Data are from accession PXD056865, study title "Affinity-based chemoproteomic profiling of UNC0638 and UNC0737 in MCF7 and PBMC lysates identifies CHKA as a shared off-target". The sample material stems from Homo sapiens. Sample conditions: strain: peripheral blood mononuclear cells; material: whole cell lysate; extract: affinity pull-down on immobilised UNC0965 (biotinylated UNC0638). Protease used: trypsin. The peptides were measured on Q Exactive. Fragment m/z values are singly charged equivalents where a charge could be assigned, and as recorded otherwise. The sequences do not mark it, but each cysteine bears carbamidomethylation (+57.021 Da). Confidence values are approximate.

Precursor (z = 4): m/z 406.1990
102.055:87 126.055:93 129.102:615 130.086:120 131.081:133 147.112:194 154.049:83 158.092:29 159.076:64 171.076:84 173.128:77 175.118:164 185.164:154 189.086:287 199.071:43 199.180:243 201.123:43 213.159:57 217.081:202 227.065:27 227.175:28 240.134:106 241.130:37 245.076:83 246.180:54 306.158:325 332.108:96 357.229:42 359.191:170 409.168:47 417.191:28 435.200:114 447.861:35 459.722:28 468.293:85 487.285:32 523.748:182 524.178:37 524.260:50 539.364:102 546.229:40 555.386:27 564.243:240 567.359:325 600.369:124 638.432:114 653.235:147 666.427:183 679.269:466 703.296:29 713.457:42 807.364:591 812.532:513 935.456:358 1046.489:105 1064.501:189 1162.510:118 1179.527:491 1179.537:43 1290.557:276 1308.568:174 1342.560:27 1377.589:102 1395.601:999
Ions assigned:
m/z 175.118: y1
m/z 306.158: y2
m/z 435.200: y3
m/z 564.243: y4
m/z 679.269: y5
m/z 807.364: y6
m/z 935.456: y7
m/z 1064.501: y8
m/z 1179.527: y9
m/z 1308.568: y10
m/z 1395.601: y11
m/z 227.175: b2
m/z 158.092: y1-17
m/z 417.191: y3-18
m/z 546.229: y4-18
m/z 459.722: y7-17(2+)
m/z 1046.489: y8-18
m/z 523.748: y8-18(2+)
m/z 1162.510: y9-17
m/z 1290.557: y10-18
m/z 1377.589: y11-18
m/z 199.180: a2
m/z 173.128: int(IS-28)
m/z 189.086: int(SE-28)
m/z 199.071: int(SE-18)
m/z 201.123: int(IS)
m/z 217.081: int(SE)
m/z 227.065: int(ED-18)
m/z 245.076: int(ED)
m/z 332.108: int(SED)
m/z 102.055: E immonium
Peptide: IISEDEKKDEEMR
Estimated confidence: high, 99%
Chemical formula: C66H112N18O27S
Calculated monoisotopic mass: 1620.7665 Da
Mass error: +0.2 ppm
Bond coverage: 11 of 12
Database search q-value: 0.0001
Observed mass: 1620.767 Da